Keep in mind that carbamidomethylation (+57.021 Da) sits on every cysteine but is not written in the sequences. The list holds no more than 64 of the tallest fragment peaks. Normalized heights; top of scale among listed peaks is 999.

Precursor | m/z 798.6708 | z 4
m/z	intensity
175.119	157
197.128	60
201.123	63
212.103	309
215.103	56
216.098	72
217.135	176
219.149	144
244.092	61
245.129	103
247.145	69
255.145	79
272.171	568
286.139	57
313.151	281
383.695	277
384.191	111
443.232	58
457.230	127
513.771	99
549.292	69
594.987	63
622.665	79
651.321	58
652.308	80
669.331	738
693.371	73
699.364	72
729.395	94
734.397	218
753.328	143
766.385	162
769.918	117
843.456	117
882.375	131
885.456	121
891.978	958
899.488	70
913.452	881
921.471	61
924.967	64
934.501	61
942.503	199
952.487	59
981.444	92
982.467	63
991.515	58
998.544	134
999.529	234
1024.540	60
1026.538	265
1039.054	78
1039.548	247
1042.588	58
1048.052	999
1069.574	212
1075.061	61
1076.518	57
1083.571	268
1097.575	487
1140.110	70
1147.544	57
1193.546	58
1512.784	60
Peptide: RPVSNDPFIAPNTPFAPGRDSLLSQIEPR - firm
Modifications: none
Molecular formula: C142H223N41O43
Theoretical neutral mass: 3190.6523 Da
Mass error: +0.5 ppm
Intensity explained: 82%
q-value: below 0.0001
Source protein: Cytoskeleton protein RodZ-like C-terminal domain-containing protein (SPO2595, Q5LQ98)
Location: 125-153
Protein's organism: Ruegeria pomeroyi
Precursor neutral mass: 3190.654 Da
Residues the ladder does not order: R1-D6, P17-D20, S21-L23, S24-E27
Peak assignments: 175.12 is y(1), 272.17 is y(2), 729.40 is y(6), 1042.59 is y(9), 734.40 is y(13)++, 769.92 is y(14)++, 843.46 is y(15)++, 891.98 is y(16)++, 594.99 is y(16)+++, 942.50 is y(17)++, 999.53 is y(18)++, 1048.05 is y(19)++, 1083.57 is y(20)++, 1140.11 is y(21)++, 669.33 is b(6), 766.39 is b(7), 383.70 is b(7)++, 913.45 is b(8), 457.23 is b(8)++, 1026.54 is b(9), 513.77 is b(9)++, 1097.58 is b(10), 549.29 is b(10)++, 255.15 is y(2)-NH3, 384.19 is y(3)-NH3, 1039.05 is y(19)-H2O++, 1075.06 is y(20)-NH3++, 651.32 is b(6)-H2O, 652.31 is b(6)-NH3, 885.46 is a(8), 998.54 is a(9), 1069.57 is a(10), 197.13 is internal-PV, 201.12 is internal-SL, 212.10 is internal-PN, 216.10 is internal-NT, 217.14 is internal-PF-CO, 245.13 is internal-PF, 313.15 is internal-PNT

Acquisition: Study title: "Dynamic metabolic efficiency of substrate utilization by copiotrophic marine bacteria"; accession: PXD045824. Species in the dataset: Alteromonas macleodii and Ruegeria pomeroyi DSS-3. Recorded for this sample: strain: DSS-3; material: cells; medium: glucose + acetate. The proteins were cleaved with trypsin. The mass spectrometer used for acquisition was Orbitrap Fusion.